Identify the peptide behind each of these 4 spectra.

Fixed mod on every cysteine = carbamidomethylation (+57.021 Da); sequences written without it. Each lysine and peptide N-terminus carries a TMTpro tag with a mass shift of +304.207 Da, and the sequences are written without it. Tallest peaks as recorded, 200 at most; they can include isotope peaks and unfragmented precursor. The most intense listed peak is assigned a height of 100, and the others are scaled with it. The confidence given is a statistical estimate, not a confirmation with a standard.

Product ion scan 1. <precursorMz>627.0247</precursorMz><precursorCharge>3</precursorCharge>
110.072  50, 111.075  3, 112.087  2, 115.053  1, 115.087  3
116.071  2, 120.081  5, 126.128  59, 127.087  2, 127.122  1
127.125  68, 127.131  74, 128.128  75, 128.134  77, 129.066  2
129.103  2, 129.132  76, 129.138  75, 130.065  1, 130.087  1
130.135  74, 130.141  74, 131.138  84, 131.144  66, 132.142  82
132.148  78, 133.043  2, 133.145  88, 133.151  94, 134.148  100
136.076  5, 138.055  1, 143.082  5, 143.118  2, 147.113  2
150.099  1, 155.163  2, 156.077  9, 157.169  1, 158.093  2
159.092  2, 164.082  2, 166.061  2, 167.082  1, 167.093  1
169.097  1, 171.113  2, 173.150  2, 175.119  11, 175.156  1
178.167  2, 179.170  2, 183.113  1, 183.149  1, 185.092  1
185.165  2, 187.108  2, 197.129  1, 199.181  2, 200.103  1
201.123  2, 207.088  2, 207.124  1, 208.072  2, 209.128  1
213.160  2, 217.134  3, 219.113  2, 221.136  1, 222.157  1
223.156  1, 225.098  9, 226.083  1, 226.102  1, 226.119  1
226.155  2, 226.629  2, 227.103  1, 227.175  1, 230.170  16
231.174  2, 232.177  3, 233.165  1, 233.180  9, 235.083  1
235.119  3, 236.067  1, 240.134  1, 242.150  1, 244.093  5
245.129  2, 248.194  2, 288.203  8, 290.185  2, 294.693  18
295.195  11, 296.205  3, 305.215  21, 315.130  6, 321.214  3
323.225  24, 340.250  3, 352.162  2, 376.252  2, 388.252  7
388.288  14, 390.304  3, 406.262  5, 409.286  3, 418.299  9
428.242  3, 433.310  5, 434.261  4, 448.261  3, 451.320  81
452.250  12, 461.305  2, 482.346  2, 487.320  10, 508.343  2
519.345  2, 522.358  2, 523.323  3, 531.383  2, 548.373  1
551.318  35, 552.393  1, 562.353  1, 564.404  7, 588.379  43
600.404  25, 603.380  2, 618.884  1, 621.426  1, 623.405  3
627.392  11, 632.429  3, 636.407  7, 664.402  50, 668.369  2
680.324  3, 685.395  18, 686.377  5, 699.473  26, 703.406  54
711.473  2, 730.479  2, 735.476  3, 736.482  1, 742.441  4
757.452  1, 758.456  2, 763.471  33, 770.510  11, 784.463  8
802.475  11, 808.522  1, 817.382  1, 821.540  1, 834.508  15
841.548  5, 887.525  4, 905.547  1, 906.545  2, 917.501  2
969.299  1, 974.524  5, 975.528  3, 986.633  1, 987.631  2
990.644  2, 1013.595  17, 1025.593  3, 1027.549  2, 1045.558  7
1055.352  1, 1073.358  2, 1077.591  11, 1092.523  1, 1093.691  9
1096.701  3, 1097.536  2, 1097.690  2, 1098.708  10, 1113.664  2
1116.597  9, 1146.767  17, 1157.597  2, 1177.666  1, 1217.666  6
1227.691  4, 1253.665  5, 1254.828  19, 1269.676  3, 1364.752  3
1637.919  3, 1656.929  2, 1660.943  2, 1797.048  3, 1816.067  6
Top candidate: M[Oxidation]VLVAAGDVDHK, 99%
Modified residues: oxidation on M1
Formula: C70[13C]14H141N17[15N]4O24S
Protein: Cytochrome b-c1 complex subunit 1, mitochondrial (LOC103055348, A0A9F2MWI5)
Peak assignments: 134.148: tag reporter, 133.151: tag reporter, 133.145: tag reporter, 131.138: tag reporter, 132.142: tag reporter, 451.320: y1, 132.148: tag reporter, 128.134: tag reporter, 129.132: tag reporter, 129.138: tag reporter, 128.128: tag reporter, 130.135: tag reporter, 127.131: tag reporter, 130.141: tag reporter, 127.125: tag reporter, 131.144: tag reporter, 126.128: tag reporter, 703.406: y3, 110.072: imm. H, 664.402: b3, 588.379: y2, 551.318: b2, 763.471: b4, 699.473: b4-CH4SO, 600.404: b3-CH4SO, 305.215: cleaved tag, 294.693: y2 2+, 685.395: y3-H2O, 1013.595: b8-CH4SO, 834.508: b5, 452.250: b1, 802.475: y4, 770.510: b5-CH4SO, 295.195: y2 2+ isotope, 1077.591: b8, 487.320: b2-CH4SO, 1116.597: y8, 784.463: y4-H2O, 636.407: a3, 1045.558: y7, 315.130: internal AAGD, 433.310: y1-H2O, 244.093: internal AGD, 686.377: y3-NH3, 974.524: y6, 143.082: internal AA, 841.548: b6-CH4SO, 1227.691: b10-CH4SO, 111.075: imm. H isotope, 115.087: internal AA-CO, 975.528: y6 isotope, 523.323: a2, 1364.752: b11-CH4SO, 735.476: a4, 917.501: y5, 129.066: internal AG, 213.160: internal VL, 171.113: internal VA, 185.165: internal VL-CO, 352.162: internal VDH, 143.118: internal VA-CO, 1027.549: y7-H2O, 242.150: internal VAA, 905.547: b6, 200.103: internal AAG, 127.122: tag reporter, 736.482: a4 isotope

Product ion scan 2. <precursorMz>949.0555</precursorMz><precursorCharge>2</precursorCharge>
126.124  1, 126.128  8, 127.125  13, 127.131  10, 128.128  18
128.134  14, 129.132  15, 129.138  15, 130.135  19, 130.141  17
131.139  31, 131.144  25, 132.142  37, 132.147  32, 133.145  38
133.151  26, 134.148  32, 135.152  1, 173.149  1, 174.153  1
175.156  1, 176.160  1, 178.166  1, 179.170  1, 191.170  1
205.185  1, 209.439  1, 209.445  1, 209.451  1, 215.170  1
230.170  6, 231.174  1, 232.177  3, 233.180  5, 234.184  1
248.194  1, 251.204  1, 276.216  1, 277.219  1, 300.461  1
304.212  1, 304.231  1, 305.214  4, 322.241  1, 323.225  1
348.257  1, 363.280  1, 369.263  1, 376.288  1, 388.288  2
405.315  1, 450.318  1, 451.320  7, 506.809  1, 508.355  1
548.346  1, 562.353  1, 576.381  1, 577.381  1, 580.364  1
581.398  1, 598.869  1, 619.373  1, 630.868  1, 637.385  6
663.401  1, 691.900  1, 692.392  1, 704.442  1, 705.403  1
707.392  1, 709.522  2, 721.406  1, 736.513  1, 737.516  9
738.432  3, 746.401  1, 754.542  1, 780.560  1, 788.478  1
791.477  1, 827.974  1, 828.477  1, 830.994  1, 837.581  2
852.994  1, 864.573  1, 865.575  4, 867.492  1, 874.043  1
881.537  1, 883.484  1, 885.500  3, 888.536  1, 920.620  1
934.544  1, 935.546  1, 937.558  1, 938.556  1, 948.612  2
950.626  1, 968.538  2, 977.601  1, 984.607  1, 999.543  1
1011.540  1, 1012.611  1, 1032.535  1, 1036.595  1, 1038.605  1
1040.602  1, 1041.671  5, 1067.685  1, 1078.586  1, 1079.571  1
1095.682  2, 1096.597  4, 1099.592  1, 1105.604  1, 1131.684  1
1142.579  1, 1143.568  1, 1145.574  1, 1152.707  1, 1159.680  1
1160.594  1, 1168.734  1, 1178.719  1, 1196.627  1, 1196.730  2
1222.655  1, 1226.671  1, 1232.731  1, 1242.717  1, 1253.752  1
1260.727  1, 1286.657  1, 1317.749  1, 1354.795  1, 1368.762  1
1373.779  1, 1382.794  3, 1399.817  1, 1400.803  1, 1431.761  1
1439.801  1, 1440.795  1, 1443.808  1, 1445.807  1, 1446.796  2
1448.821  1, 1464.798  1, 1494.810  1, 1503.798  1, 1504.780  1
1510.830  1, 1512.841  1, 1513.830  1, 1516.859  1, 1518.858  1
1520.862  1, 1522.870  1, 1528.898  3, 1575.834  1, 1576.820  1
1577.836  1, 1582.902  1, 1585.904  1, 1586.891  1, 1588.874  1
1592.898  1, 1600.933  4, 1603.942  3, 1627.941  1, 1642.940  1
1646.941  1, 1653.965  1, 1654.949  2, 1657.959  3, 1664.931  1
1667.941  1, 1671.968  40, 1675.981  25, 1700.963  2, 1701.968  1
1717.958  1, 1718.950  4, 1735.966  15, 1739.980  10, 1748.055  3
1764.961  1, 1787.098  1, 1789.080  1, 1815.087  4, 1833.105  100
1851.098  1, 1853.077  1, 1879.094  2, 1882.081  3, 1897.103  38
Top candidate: KQM[Oxidation]FTGEK, 90%
Modified residues: oxidation on M3
Formula: C66[13C]21H144N14[15N]6O23S
Protein: Glucose-6-phosphate isomerase (GPI, A0A9F2WK37)
Peak assignments: 1897.103: prec, 133.145: tag reporter, 132.142: tag reporter, 132.147: tag reporter, 134.148: tag reporter, 131.139: tag reporter, 133.151: tag reporter, 131.144: tag reporter, 130.135: tag reporter, 128.128: tag reporter, 130.141: tag reporter, 129.132: tag reporter, 129.138: tag reporter, 128.134: tag reporter, 127.125: tag reporter, 127.131: tag reporter, 737.516: b1, 126.128: tag reporter, 451.320: y1, 637.385: y3, 865.575: b2, 305.214: cleaved tag, 1096.597: y7-CH4SO, 738.432: y4, 1382.794: b7-CH4SO, 885.500: y5, 968.538: y6-CH4SO, 1196.730: b5-CH4SO, 1446.796: b7, 1095.682: b4-CH4SO, 948.612: b3-CH4SO, 709.522: a1, 837.581: a2, 1159.680: b4, 1160.594: y7, 1012.611: b3, 580.364: y2, 1260.727: b5, 1253.752: b6-CH4SO, 1032.535: y6, 1143.568: y7-NH3, 721.406: y4-NH3, 1131.684: a4, 630.868: b5 2+, 562.353: y2-H2O, 1317.749: b6, 126.124: tag reporter, 1232.731: a5, 867.492: y5-H2O, 1142.579: y7-H2O, 1242.717: b5-H2O, 135.152: tag reporter, 619.373: y3-H2O, 984.607: a3

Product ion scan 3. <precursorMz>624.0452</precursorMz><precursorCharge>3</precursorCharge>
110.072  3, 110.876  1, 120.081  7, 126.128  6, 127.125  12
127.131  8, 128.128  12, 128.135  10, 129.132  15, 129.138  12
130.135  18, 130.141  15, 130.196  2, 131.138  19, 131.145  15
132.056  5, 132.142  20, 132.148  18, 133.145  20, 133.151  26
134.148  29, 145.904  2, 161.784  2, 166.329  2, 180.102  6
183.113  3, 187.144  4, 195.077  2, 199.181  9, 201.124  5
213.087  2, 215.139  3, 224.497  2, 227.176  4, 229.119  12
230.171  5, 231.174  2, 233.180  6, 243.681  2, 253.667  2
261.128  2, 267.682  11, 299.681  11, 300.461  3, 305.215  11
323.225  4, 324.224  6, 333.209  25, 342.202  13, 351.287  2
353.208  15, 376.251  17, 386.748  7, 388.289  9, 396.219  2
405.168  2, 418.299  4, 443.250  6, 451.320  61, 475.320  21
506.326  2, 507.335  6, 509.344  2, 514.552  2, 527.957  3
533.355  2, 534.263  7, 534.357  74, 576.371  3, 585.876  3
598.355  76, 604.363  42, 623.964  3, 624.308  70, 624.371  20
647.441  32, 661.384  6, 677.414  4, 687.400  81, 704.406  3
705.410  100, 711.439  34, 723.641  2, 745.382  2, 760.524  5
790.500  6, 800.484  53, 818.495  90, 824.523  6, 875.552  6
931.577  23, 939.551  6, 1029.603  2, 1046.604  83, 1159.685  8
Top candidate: AVETLLDLIM[Oxidation]K, 99%
Modified residues: oxidation on M10
Formula: C72[13C]14H150N14[15N]4O24S
Protein: small monomeric GTPase (RAB27B, A0A9F2QX97)
Peak assignments: 705.410: b4, 818.495: b5, 1046.604: b7, 687.400: b4-H2O, 598.355: y2, 534.357: y2-CH4SO, 451.320: y1, 800.484: b5-H2O, 604.363: b3, 711.439: y3, 647.441: y3-CH4SO, 134.148: tag reporter, 133.151: tag reporter, 931.577: b6, 475.320: b2, 132.142: tag reporter, 133.145: tag reporter, 131.138: tag reporter, 132.148: tag reporter, 130.135: tag reporter, 376.251: b1, 131.145: tag reporter, 129.132: tag reporter, 130.141: tag reporter, 342.202: internal LLD, 128.128: tag reporter, 129.138: tag reporter, 127.125: tag reporter, 229.119: internal VE, 305.215: cleaved tag, 299.681: y2 2+, 267.682: y2-CH4SO 2+, 128.135: tag reporter, 199.181: internal LL-CO, 1159.685: b8, 127.131: tag reporter, 824.523: y4, 875.552: y5-CH4SO, 126.128: tag reporter, 790.500: a5, 939.551: y5, 443.250: internal VETL, 760.524: y4-CH4SO, 201.124: internal VE-CO, 677.414: a4, 227.176: internal LL, 187.144: internal TL-CO, 215.139: internal TL, 576.371: a3, 261.128: internal IM[Oxidation]

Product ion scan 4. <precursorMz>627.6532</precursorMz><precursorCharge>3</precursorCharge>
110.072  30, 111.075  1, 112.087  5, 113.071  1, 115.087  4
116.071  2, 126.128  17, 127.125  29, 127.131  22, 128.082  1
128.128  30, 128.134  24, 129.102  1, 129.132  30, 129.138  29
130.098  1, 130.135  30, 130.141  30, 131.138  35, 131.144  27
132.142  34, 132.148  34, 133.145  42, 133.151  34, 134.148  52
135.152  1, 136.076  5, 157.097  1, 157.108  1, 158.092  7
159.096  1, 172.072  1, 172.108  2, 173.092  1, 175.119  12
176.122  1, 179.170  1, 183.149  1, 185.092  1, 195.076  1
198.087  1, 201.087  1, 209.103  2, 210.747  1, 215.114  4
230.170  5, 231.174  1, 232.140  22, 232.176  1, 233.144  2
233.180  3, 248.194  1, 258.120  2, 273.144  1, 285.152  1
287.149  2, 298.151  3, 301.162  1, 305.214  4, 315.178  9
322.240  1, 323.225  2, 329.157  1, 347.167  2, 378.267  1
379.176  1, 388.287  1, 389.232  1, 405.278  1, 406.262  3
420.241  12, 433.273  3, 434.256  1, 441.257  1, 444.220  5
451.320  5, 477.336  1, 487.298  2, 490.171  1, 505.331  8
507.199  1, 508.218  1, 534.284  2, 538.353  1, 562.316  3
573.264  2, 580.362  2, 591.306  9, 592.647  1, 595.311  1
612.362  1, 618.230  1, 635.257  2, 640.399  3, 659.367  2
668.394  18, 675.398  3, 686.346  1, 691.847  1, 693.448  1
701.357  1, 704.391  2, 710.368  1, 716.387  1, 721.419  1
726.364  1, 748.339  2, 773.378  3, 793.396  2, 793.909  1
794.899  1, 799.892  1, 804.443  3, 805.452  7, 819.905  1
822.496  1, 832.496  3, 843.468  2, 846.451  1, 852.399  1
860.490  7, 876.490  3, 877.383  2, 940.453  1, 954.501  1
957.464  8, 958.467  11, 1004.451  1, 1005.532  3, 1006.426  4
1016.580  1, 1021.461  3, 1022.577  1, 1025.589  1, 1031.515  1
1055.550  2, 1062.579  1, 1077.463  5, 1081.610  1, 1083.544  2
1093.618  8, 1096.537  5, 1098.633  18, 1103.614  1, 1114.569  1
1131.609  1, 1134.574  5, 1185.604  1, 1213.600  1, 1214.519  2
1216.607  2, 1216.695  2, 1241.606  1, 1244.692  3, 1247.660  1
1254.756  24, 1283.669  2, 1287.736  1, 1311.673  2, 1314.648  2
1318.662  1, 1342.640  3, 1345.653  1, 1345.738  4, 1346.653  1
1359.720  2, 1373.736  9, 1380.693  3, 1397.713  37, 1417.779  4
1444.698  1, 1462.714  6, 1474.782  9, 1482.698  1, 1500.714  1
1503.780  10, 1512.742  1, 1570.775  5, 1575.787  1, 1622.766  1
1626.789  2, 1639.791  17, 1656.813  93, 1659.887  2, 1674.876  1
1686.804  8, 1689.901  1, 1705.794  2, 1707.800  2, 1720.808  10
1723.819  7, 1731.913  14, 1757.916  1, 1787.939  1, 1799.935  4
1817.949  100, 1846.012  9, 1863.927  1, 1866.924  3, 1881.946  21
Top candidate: DNGIRPSSLEEM[Oxidation]GR, 90%
Modified residues: oxidation on M12
Formula: C70[13C]7H130N22[15N]2O28S
Protein: Trifunctional enzyme subunit beta, mitochondrial (HADHB, A0A9F2QAJ6)
Peak assignments: 134.148: tag reporter, 133.145: tag reporter, 1397.713: y13-CH4SO, 131.138: tag reporter, 132.142: tag reporter, 133.151: tag reporter, 132.148: tag reporter, 130.135: tag reporter, 128.128: tag reporter, 130.141: tag reporter, 129.132: tag reporter, 129.138: tag reporter, 127.125: tag reporter, 131.144: tag reporter, 128.134: tag reporter, 127.131: tag reporter, 232.140: y2, 126.128: tag reporter, 420.241: b1, 175.119: y1, 591.306: b3, 315.178: y3-CH4SO, 1373.736: b10, 957.464: y9-CH4SO, 860.490: b5, 158.092: y1-NH3, 444.220: y4-CH4SO, 112.087: imm. R-NH3, 305.214: cleaved tag, 1345.738: a10, 215.114: y2-NH3, 1244.692: b9, 1021.461: y9, 773.378: y7-CH4SO, 832.496: a5, 704.391: b4, 1283.669: y12-CH4SO, 1216.695: a9, 843.468: b5-NH3, 233.144: y2 isotope, 534.284: b2, 573.264: y5-CH4SO, 157.108: y1-H2O, 379.176: y3, 1131.609: b8, 1103.614: a8, 508.218: y4, 686.346: y6-CH4SO, 176.122: y1 isotope, 159.096: y1-NH3 isotope, 135.152: tag reporter

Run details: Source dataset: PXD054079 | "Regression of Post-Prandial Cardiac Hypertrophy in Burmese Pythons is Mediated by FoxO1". The biological material was derived from Python bivittatus. Proteolysis was carried out with trypsin. The mass spectrometer used for acquisition was Q Exactive HF-X. Where isotope peaks gave a fragment's charge, it was converted to its singly charged m/z.